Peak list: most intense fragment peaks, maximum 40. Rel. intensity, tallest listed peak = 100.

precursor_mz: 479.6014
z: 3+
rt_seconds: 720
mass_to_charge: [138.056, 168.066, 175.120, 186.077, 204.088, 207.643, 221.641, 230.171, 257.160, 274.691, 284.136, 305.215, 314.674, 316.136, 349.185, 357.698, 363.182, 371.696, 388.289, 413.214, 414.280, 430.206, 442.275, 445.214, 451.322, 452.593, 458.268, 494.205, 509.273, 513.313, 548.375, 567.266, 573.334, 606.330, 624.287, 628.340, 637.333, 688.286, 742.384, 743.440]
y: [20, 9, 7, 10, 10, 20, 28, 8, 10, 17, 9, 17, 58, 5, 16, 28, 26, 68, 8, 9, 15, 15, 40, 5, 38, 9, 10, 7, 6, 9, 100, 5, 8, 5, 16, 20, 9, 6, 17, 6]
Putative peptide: [TMTpro]-HADNM[Oxidation]PK[TMTpro]
Certainty: 0.99
PTMs: a TMTpro tag on the N-terminus, oxidation on M5 and a TMTpro tag on K7
Precursor error: +5.9 ppm
Cleavages seen: 6 of 6
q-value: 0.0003
Observed mass: 1435.782 Da
Residues whose order the peaks leave open: none
Labelled peaks: 451.32 y1+; 548.38 y2+; 274.69 y2++; 442.28 b1+; 221.64 b1++; 513.31 b2+; 257.16 b2++; 628.34 b3+; 314.67 b3++; 742.38 b4+; 371.70 b4++; 445.21 b5++; 363.18 b4-NH3++; 414.28 a1+; 458.27 parent-CH4SO+++; 305.22 tag ion

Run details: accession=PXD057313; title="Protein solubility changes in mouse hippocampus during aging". Origin (species): Mus musculus. Recorded for this sample: run type: fraction series; material: hippocampus; fraction: 40. Enzyme: trypsin. Mass spectrometer: Orbitrap Exploris 480. Fragmentation method: HCD.